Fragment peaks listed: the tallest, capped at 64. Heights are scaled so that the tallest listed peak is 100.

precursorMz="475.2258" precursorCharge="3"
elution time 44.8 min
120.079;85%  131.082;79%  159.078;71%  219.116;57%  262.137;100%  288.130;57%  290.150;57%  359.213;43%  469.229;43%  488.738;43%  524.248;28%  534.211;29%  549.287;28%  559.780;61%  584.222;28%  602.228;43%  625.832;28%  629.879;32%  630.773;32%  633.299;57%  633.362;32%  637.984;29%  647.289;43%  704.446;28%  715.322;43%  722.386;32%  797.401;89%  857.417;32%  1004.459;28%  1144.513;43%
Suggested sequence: no peptide assigned
Measured neutral mass: 1422.656 Da

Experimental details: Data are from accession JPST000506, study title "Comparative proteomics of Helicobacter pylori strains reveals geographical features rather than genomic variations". Conditions of this sample: organism: Helicobacter pylori. Enzymatic digestion was performed using trypsin.